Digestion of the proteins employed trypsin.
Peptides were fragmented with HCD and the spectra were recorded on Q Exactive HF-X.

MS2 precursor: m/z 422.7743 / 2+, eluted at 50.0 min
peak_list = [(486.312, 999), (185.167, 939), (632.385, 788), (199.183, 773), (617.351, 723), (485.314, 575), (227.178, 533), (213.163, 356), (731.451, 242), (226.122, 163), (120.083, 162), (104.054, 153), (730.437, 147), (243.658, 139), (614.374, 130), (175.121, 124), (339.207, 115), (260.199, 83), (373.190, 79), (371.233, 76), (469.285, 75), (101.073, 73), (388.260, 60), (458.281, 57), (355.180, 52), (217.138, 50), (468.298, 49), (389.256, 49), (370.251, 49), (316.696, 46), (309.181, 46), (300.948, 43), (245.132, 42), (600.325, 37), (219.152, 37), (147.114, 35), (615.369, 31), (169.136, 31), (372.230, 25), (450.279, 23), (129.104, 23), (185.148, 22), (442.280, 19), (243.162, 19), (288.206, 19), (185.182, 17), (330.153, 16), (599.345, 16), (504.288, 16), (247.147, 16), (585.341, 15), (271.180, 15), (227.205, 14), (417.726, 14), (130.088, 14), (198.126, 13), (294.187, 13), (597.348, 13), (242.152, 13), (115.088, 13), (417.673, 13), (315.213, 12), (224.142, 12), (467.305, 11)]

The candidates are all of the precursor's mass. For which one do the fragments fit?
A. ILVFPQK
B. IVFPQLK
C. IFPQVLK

The answer is B. Tally of matched b and y ions: 4 for A, 10 for B and 4 for C.

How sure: 99%
Interpreted peaks:
- 147.114: y1
- 260.199: y2
- 388.260: y3
- 485.314: y4
- 243.162: y4++
- 632.385: y5
- 316.696: y5++
- 731.451: y6
- 213.163: b2
- 585.341: b5
- 129.104: y1-H2O
- 130.088: y1-NH3
- 370.251: y3-H2O
- 371.233: y3-NH3
- 467.305: y4-H2O
- 185.167: a2
- 339.207: internal-PQL
- 373.190: internal-FPQ
- 101.073: imm. Q
- 120.083: imm. F